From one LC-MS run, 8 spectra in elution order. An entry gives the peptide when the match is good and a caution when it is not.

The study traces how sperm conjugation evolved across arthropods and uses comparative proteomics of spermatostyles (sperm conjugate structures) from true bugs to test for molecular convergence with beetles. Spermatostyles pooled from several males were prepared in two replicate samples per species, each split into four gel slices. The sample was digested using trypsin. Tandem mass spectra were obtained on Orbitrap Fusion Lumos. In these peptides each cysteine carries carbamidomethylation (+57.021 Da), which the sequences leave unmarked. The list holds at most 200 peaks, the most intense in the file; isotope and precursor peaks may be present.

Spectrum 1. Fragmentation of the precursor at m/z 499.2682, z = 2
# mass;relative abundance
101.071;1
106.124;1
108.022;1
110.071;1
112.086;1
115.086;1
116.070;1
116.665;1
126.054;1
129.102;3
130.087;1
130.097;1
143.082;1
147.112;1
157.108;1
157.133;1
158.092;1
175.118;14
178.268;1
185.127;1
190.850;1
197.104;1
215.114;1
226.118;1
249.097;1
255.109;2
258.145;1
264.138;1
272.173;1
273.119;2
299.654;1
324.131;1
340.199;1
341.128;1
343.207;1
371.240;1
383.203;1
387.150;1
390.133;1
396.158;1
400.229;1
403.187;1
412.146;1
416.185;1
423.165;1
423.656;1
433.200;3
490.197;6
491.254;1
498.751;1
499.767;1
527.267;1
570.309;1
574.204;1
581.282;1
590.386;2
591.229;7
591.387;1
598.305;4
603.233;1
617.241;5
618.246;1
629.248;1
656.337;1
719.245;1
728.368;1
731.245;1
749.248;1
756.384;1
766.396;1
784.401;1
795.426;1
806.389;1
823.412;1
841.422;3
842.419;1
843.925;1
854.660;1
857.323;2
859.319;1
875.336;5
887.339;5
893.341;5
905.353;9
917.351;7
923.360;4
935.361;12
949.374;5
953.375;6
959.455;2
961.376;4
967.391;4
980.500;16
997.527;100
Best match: RGQQGAPAGR (75%)
Ion assignments: immonium Q 101.071 | immonium R-NH3 112.086 | y1-H2O 157.108 | y1-NH3 158.092 | y1 175.118 | b2-NH3 197.104 | y2-NH3 215.114 | b5 2+ 264.138 | b6 2+ 299.654 | y4-NH3 383.203 | y4 400.229 | b5 527.267 | a6 570.309 | b6-NH3 581.282 | b6 598.305 | y7 656.337 | b8 766.396 | y8 784.401 | b9-NH3 806.389 | b9 823.412 | y9 841.422 | y9 isotope 842.419 | parent 997.527

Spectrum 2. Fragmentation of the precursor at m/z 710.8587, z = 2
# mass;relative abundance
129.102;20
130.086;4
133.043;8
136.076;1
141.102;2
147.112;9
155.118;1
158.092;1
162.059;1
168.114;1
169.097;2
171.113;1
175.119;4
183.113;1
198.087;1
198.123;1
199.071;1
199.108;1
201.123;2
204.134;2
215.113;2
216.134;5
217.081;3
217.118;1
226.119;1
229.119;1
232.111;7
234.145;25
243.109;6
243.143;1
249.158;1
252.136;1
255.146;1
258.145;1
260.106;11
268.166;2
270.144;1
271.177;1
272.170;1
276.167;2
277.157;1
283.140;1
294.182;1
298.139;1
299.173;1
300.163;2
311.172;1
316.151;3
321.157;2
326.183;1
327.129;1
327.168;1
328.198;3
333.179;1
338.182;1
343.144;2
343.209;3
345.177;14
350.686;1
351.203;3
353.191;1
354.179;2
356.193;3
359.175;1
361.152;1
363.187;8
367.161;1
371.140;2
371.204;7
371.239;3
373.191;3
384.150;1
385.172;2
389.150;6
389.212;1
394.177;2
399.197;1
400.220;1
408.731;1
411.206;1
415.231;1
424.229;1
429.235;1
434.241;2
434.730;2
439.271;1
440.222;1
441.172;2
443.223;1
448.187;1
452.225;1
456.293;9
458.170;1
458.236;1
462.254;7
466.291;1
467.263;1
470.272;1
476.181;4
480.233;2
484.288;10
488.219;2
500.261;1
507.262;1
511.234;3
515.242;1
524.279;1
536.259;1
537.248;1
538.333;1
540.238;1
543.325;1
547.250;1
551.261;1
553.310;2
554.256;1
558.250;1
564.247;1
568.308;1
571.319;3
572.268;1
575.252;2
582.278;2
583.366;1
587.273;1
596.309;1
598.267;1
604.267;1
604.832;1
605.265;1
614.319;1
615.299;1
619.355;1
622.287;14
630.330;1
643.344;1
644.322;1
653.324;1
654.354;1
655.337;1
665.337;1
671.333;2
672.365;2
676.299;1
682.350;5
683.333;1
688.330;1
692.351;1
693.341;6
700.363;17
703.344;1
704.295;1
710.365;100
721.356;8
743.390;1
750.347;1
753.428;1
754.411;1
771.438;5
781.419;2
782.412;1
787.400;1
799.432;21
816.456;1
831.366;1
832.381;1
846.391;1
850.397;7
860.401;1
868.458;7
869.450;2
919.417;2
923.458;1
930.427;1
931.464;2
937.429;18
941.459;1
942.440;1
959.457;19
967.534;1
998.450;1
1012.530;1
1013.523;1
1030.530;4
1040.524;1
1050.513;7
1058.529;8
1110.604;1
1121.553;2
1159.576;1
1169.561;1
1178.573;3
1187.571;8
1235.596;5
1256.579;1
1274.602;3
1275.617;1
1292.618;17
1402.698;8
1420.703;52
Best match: KGGGAISEVCVESK (75%)
Ion assignments: y1-H2O 129.102 | y1-NH3 130.086 | immonium C(cam) 133.043 | y1 147.112 | b2-H2O 168.114 | b2-NH3 169.097 | int(IS-H2O) 183.113 | int(SE-H2O) 199.071 | int(IS) 201.123 | y2-H2O 216.134 | int(SE) 217.081 | y2-NH3 217.118 | b3-NH3 226.119 | int(EV) 229.119 | int(VC-CO) 232.111 | y2 234.145 | int(GGGA) 243.109 | b3 243.143 | int(VC) 260.106 | b7-H2O 2+ 277.157 | b4-NH3 283.140 | int(SEV-H2O) 298.139 | int(GGAI) 299.173 | int(SEV) 316.151 | a5 343.209 | y3-H2O 345.177 | b8 2+ 350.686 | b5-H2O 353.191 | b5-NH3 354.179 | int(VCV) 359.175 | y3 363.187 | int(EVC-H2O) 371.140 | b5 371.204 | int(EVC) 389.150 | b9 2+ 400.220 | int(ISEV) 429.235 | a6 456.293 | y4 462.254 | b6-NH3 467.263 | int(SEVC) 476.181 | b10 2+ 480.233 | b6 484.288 | int(EVCV) 488.219 | a7 543.325 | b7-H2O 553.310 | b7 571.319 | y5 622.287 | a8 672.365 | b8-H2O 682.350 | b8-NH3 683.333 | b8 700.363 | y6-H2O 703.344 | y6 721.356 | a9 771.438 | b9-H2O 781.419 | b9-NH3 782.412 | b9 799.432 | y7-H2O 832.381 | y7 850.397 | y8-H2O 919.417 | a10 931.464 | y8 937.429 | b10-H2O 941.459 | b10-NH3 942.440 | b10 959.457 | a11 1030.530 | b11-H2O 1040.524 | y9 1050.513 | b11 1058.529 | y10 1121.553 | a12 1159.576 | b12-H2O 1169.561 | y11 1178.573 | b12 1187.571 | y12 1235.596 | b13 1274.602 | y13 1292.618 | parent 1420.703

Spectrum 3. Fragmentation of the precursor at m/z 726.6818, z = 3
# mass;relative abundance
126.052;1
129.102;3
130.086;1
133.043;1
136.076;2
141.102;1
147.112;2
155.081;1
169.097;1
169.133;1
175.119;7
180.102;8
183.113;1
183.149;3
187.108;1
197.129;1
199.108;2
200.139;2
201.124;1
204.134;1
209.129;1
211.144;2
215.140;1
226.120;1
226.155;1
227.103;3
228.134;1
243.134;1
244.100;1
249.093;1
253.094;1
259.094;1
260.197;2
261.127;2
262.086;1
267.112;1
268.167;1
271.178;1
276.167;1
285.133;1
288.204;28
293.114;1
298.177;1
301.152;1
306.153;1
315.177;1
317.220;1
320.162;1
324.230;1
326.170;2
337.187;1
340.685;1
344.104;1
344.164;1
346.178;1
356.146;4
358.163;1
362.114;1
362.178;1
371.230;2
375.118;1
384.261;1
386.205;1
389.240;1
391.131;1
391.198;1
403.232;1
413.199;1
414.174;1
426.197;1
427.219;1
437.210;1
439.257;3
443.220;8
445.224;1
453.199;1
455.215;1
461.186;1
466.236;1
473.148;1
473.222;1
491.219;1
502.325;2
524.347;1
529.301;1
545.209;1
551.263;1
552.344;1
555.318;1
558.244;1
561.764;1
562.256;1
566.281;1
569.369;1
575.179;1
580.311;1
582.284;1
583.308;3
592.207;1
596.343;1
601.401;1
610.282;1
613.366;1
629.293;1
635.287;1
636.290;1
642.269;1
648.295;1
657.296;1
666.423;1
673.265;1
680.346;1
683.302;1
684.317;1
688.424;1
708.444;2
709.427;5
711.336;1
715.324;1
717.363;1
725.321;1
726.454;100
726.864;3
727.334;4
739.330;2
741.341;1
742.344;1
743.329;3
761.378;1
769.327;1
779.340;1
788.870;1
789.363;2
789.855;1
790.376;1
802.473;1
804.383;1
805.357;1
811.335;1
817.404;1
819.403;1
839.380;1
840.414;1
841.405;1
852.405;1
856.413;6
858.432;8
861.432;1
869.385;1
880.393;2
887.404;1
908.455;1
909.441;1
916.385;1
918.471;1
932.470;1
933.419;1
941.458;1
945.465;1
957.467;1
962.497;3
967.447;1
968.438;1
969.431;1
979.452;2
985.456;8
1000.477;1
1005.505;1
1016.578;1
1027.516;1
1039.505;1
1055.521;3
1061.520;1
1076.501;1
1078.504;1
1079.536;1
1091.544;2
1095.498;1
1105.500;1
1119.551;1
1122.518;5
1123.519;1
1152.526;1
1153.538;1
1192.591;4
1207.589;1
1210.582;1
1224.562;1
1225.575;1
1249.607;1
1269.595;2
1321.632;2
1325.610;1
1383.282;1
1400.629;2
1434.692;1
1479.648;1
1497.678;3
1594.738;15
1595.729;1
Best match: KPEEVPPMFHEINADHMR at M+1 (99%)
Modified residues: none | Source protein: NAD(P)-binding domain-containing protein (g.32845, A0A1B6FYX7)
Ion assignments: b3-H2O 2+ 169.097 | y1 175.119 | b2-NH3 209.129 | b2 226.155 | y2 306.153 | int(EVP) 326.170 | b3-H2O 337.187 | b6 2+ 340.685 | int(PEE) 356.146 | int(EEV) 358.163 | y3-NH3 426.197 | y3 443.220 | int(PEEV) 455.215 | b4-H2O 466.236 | int(PPMF) 473.222 | a5 555.318 | y4 558.244 | y9 2+ 561.764 | b5-NH3 566.281 | b5 583.308 | int(PPMFH) 610.282 | y5 629.293 | y10 2+ 635.287 | int(PMFHE) 642.269 | int(PPMFHE) 739.330 | y6 743.329 | y13-H2O 2+ 788.870 | y13-NH3 2+ 789.363 | y7-NH3 839.380 | y7 856.413 | b8 908.455 | y8-H2O 967.447 | y8-NH3 968.438 | y8 985.456 | b9 1055.521 | y9-NH3 1105.500 | y9 1122.518 | y9 isotope 1123.519 | b10 1192.591 | y10 1269.595 | b11 1321.632 | y11 1400.629 | b12 1434.692 | y12-H2O 1479.648 | y12 1497.678 | y13 1594.738 | y13 isotope 1595.729

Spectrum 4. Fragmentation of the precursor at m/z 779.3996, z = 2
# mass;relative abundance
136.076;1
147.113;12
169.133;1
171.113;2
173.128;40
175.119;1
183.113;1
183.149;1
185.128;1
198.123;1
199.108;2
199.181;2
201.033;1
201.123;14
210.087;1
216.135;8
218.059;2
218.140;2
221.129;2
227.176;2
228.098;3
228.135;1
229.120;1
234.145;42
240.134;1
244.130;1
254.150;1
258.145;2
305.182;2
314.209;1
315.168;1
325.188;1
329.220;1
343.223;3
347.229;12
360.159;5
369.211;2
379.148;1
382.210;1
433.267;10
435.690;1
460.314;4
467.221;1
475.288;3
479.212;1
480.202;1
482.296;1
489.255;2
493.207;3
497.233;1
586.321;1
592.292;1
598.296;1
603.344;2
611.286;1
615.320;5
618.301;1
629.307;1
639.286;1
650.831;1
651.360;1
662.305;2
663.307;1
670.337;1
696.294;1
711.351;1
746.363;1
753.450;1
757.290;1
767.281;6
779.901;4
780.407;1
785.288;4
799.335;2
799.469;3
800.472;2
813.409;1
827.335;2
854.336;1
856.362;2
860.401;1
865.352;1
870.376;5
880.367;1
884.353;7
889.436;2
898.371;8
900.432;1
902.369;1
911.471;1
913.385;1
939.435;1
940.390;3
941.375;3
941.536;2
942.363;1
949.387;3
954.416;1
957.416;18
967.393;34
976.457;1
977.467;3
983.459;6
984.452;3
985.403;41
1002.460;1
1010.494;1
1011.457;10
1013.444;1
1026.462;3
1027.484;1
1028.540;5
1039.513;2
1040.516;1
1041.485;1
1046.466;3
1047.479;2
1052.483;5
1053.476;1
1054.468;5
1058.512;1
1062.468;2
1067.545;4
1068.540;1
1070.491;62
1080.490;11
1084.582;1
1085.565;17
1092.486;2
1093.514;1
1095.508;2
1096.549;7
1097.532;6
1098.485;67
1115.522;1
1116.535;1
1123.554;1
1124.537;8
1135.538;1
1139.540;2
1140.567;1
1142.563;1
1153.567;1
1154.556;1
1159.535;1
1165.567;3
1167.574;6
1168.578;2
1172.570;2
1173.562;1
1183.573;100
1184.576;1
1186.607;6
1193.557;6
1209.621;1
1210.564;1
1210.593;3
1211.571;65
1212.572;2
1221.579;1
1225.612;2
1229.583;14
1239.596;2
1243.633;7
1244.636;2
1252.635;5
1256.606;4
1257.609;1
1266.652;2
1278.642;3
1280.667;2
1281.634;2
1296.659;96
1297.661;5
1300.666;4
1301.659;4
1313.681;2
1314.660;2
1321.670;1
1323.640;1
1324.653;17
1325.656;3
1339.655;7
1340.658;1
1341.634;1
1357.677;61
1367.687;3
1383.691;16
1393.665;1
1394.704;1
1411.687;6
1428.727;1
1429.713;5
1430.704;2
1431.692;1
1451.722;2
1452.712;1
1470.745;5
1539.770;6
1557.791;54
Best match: MIDIGN(deam)NPVQGIASK (65%); alternatively MIDIGNN(deam)PVQGIASK (15%)
Ion assignments, taking the likeliest candidate: y1 147.113 | y2-H2O 216.135 | y2 234.145 | y3 305.182 | int(PVQ) 325.188 | b3 360.159 | int(PVQG) 382.210 | y5 475.288 | y6-NH3 586.321 | y6 603.344 | y8 799.469 | y8 isotope 800.472 | y10 1028.540 | y11-H2O 1067.545 | y11-H2O isotope 1068.540 | y11 1085.565 | a13 1296.659 | a13 isotope 1297.661 | y13 1313.681 | b13 1324.653 | b13 isotope 1325.656 | a14 1383.691 | b14-H2O 1393.665 | b14 1411.687 | parent 1557.791

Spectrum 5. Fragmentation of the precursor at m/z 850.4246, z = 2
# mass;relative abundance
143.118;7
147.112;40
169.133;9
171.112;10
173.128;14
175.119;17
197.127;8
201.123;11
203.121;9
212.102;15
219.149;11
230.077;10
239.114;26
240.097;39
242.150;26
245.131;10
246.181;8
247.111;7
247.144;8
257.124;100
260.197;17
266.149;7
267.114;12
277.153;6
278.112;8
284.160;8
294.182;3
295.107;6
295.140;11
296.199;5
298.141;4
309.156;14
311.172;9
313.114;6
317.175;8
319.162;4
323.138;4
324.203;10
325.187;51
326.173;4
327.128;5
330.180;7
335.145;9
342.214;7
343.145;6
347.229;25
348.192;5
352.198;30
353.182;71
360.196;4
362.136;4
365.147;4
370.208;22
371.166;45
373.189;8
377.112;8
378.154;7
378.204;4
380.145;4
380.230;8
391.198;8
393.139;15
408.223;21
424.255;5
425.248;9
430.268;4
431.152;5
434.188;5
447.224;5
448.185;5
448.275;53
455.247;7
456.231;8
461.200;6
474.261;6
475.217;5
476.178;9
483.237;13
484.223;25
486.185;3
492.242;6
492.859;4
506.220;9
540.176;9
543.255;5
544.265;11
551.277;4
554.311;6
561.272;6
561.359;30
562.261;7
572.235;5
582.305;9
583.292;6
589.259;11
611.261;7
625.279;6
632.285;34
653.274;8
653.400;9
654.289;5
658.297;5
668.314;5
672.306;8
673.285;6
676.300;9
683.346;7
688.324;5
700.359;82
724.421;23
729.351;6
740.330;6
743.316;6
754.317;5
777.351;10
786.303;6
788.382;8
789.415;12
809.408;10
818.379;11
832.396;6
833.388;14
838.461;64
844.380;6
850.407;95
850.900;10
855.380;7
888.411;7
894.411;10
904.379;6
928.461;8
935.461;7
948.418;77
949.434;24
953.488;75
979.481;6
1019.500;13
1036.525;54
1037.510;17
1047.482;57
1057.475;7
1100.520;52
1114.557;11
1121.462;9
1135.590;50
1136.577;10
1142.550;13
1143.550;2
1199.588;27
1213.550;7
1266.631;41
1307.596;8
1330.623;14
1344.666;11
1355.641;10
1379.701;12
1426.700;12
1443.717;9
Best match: QGALMVM(ox)N(deam)NYLTSIK (95%)
Modified residues: oxidation on M7 and deamidation on N8 | Source protein: Amine oxidase domain-containing protein (g.28406, A0A1B6GBZ3)
Ion assignments: y1 147.112 | b3-H2O 239.114 | b3-NH3 240.097 | int(GAL) 242.150 | b3 257.124 | y2 260.197 | a4 342.214 | y3 347.229 | b4-H2O 352.198 | b4-NH3 353.182 | int(VM(ox)N(deam)) 362.136 | b4 370.208 | int(GALM) 373.189 | int(M(ox)N(deam)N) 377.112 | int(YLT) 378.204 | int(NYL) 391.198 | int(N(deam)NY) 393.139 | y4-H2O 430.268 | y4 448.275 | int(VM(ox)N(deam)N) 476.178 | b5-H2O 483.237 | b5-NH3 484.223 | int(NYLT) 492.242 | int(N(deam)NYL) 506.220 | int(M(ox)N(deam)NY) 540.176 | y5 561.359 | b6-H2O 582.305 | b6-NH3 583.292 | y6 724.421 | b7-H2O 729.351 | y7 838.461 | b8-H2O 844.380 | y8 953.488 | y9-CH4SO 1036.525 | y9 1100.520 | b10-H2O 1121.462 | y10-CH4SO 1135.590 | y10 1199.588 | y11-CH4SO 1266.631 | y11 1330.623 | y12-NH3 1426.700 | y12 1443.717

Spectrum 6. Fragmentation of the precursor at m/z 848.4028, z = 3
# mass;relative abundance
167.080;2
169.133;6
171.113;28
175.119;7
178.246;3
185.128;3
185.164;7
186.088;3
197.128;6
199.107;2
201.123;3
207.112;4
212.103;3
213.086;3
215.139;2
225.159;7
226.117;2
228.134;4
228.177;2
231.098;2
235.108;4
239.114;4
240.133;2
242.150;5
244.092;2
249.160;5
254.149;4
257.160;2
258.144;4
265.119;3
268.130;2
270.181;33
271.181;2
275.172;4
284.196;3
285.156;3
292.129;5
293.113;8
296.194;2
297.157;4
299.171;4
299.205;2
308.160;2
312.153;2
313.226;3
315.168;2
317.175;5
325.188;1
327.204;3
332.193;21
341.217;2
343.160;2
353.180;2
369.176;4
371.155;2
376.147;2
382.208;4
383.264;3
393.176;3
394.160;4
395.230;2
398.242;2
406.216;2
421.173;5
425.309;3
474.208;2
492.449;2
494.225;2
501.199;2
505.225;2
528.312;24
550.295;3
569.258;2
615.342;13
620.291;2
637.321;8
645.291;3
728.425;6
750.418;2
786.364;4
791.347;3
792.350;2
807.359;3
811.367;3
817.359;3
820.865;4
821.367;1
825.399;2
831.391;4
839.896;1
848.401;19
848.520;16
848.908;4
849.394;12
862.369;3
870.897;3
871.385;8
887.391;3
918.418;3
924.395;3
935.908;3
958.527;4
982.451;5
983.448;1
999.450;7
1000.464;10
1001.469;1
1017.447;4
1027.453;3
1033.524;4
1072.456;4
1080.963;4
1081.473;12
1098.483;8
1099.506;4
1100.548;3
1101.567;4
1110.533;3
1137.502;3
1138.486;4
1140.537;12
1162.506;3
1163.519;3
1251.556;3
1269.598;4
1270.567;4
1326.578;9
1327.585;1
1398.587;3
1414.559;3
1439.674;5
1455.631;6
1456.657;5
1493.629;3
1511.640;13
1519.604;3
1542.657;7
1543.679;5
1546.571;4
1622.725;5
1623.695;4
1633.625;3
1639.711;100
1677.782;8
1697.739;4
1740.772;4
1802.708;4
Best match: GLVIGAYETPSGEECTELSPVGQK + a sodium ion in place of a proton (+21.982 Da) (site open) (90%)
Source protein: Cytosol aminopeptidase (g.23098, A0A1B6G7K8)
Ion assignments: int(PV-CO) 169.133 | b2 171.113 | int(GQ) 186.088 | int(PV) 197.128 | int(TP) 199.107 | int(LS) 201.123 | int(AY-CO) 207.112 | int(ET-H2O) 213.086 | int(ET) 231.098 | int(AY) 235.108 | int(IGA) 242.150 | int(PVG) 254.149 | y2-H2O 257.160 | y2-NH3 258.144 | int(YE-CO) 265.119 | b3 270.181 | y2 275.172 | int(VGQ) 285.156 | int(GAY) 292.129 | int(YE) 293.113 | y6-H2O 2+ 299.171 | y3-NH3 315.168 | y3 332.193 | int(VIGA) 341.217 | int(TPSG) 343.160 | int(PSGE) 371.155 | int(YET-H2O) 376.147 | int(PVGQ) 382.208 | b4 383.264 | int(YET) 394.160 | int(GAYE) 421.173 | y5 528.312 | y6 615.342 | y7 728.425 | y15-H2O 2+ 811.367 | parent 3+ 848.401 | y16-NH3 2+ 862.369 | y16 2+ 870.897 | y20-NH3 2+ 1072.456 | y20 2+ 1080.963 | y21 2+ 1137.502 | y10 1140.537 | y11-H2O 1251.556 | y11 1269.598 | y12 1398.587 | y13 1455.631 | y14 1542.657 | y15-NH3 1622.725 | y15 1639.711 | y16 1740.772

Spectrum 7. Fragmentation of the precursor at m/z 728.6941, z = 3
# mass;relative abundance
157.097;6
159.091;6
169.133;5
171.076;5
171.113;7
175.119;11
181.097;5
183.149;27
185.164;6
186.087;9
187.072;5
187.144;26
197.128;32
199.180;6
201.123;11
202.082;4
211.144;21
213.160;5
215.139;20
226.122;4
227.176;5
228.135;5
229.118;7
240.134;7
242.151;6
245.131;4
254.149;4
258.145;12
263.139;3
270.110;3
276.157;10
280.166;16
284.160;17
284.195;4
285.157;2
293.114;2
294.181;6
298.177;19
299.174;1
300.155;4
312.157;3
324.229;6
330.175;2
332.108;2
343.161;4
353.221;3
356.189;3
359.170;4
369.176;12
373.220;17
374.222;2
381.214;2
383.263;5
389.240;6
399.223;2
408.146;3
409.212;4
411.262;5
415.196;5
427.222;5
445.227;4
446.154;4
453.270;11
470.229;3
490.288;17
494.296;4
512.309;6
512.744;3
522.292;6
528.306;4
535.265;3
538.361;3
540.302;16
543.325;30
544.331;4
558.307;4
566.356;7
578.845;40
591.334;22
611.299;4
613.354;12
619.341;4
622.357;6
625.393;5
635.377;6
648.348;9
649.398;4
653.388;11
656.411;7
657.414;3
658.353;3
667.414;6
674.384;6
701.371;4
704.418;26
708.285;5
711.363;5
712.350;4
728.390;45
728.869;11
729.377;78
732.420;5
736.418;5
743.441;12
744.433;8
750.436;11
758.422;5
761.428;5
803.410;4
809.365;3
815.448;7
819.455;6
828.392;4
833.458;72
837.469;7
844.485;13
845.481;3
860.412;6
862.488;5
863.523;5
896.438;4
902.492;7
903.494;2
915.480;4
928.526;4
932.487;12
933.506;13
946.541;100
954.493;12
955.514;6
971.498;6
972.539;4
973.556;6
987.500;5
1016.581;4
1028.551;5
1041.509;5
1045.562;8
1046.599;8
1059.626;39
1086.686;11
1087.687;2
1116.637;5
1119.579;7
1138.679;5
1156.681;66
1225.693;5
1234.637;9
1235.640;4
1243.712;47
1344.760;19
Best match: NSDEYVIQFDQTSLGLPTR at M+1 (90%)
Modified residues: none
Ion assignments: y1 175.119 | b2 202.082 | y3-NH3 356.189 | y3 373.220 | y3 isotope 374.222 | b4 446.154 | y5 543.325 | y5 isotope 544.331 | y6 656.411 | y6 isotope 657.414 | b6 708.285 | y7 743.441 | y8 844.485 | y8 isotope 845.481 | y9-NH3 955.514 | y9 972.539 | y11 1234.637 | y11 isotope 1235.640

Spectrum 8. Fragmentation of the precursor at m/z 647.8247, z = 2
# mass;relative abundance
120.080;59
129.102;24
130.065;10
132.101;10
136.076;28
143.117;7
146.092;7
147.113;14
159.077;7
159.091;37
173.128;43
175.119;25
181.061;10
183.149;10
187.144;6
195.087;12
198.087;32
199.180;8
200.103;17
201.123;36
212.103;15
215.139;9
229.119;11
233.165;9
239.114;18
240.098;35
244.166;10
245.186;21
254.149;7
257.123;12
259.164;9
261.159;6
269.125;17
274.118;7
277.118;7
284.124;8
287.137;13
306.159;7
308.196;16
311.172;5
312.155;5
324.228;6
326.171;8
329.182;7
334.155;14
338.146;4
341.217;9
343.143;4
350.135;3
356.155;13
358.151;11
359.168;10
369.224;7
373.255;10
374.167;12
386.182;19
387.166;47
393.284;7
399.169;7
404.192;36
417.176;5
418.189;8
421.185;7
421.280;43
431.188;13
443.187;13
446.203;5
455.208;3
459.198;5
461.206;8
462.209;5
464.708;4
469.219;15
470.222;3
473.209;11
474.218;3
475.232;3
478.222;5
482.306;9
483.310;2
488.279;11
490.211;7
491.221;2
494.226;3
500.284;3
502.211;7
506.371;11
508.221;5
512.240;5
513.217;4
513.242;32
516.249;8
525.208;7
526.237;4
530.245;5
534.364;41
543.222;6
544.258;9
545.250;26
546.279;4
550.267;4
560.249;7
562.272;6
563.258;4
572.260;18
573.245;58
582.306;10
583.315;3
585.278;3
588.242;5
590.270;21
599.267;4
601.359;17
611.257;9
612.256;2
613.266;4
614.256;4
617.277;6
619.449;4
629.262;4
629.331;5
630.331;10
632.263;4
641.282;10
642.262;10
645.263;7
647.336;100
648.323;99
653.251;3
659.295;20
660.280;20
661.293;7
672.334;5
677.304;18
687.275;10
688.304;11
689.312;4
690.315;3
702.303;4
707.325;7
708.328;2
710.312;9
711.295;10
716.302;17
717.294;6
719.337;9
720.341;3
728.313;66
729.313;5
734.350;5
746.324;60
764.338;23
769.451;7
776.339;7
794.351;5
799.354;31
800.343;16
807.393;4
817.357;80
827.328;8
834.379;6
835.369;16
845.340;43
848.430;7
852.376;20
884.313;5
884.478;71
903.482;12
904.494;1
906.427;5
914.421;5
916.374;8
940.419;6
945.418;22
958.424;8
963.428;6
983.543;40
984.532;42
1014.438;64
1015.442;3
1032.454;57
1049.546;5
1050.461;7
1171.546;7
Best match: QQFWSSAQSLL (99%)
Modified residues: none | Cleavage: one end was not made by the enzyme
Ion assignments: immonium F 120.080 | y1 132.101 | immonium W 159.091 | b2-H2O 239.114 | b2-NH3 240.098 | y2 245.186 | b2 257.123 | int(QSL-H2O) 311.172 | int(QSL) 329.182 | int(SSAQ) 374.167 | b3-H2O 386.182 | b3-NH3 387.166 | b3 404.192 | int(FWS) 421.185 | int(QFW) 462.209 | int(FWSS) 508.221 | a4 562.272 | b4-H2O 572.260 | b4-NH3 573.245 | b4 590.270 | b5-H2O 659.295 | b5-NH3 660.280 | b5 677.304 | b6-H2O 746.324 | b6 764.338 | b7-H2O 817.357 | b7 835.369 | b8-H2O 945.418 | b8 963.428 | b9-H2O 1032.454 | b9 1050.461